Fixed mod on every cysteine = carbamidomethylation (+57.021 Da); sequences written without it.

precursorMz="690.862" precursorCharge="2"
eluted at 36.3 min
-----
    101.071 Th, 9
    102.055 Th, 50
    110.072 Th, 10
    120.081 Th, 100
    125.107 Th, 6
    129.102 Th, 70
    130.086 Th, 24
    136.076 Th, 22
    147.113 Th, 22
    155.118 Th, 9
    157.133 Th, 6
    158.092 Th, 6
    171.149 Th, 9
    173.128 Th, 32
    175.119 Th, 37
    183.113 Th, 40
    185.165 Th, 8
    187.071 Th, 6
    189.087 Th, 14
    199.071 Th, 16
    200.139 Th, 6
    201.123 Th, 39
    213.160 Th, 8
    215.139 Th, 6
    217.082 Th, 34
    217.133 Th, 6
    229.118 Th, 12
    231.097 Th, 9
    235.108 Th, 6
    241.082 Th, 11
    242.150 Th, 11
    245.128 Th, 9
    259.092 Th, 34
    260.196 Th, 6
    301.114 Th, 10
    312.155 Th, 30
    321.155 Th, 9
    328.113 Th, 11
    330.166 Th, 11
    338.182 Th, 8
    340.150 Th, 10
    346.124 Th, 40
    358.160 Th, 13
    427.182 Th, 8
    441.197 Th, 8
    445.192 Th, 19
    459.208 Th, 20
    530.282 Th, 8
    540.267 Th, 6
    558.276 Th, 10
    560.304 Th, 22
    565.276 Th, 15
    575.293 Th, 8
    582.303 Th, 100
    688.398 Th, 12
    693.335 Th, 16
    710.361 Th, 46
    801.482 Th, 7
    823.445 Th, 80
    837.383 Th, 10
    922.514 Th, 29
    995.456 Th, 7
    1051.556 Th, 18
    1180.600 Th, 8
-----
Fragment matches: 175.119: y_1, 338.182: y_2, 582.303: y_4, 710.361: y_5, 823.445: y_6, 922.514: y_7, 1051.556: y_8, 1180.600: y_9, 201.123: b_2, 330.166: b_3, 459.208: b_4, 558.276: b_5, 158.092: y_1-NH3, 321.155: y_2-NH3, 565.276: y_4-NH3, 693.335: y_5-NH3, 183.113: b_2-H2O, 312.155: b_3-H2O, 441.197: b_4-H2O, 540.267: b_5-H2O, 173.128: a_2, 530.282: a_5, 185.165: internal VI-CO, 189.087: internal SE-CO, 199.071: internal SE-H2O, 213.160: internal VI, 217.082: internal SE, 217.133: internal PF-CO, 229.118: internal EV, 231.097: internal EE-CO, 241.082: internal EE-H2O, 242.150: internal IQ, 245.128: internal PF, 259.092: internal EE, 328.113: internal SEE-H2O, 340.150: internal EEV-H2O, 346.124: internal SEE, 358.160: internal EEV, 445.192: internal SEEV, 101.071: imm. Q, 102.055: imm. E, 120.081: imm. F, 136.076: imm. Y
Best candidate: LSEEVIQPFYR
Estimated confidence: 0.99
Monoisotopic mass: 1379.7085 Da | Bonds covered: 8 of 10 | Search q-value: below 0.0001 | Organism: Aliivibrio salmonicida | Observed mass: 1379.709 Da | Stretches of unproven order: L1-S2, P8-F9

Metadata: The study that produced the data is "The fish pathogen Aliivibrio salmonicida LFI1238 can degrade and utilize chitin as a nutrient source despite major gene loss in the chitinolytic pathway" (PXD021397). The biological source of the sample is Aliivibrio salmonicida LFI1238. Cultures in minimal medium with 1% beta-chitin harvested at mid-exponential phase; supernatant, pellet and chitin-bound fractions; BugBuster lysis, TCA precipitation, short SDS-gel cleanup, in-gel trypsin digestion, C18 ZipTip; label-free LC-MS/MS on Q Exactive. Sample conditions: strain: LFI1238; medium: minimal medium with 1% beta-chitin as sole carbon source; time: mid-exponential phase. Enzyme used for proteolysis: trypsin. Fragmentation: HCD; instrument: Q Exactive.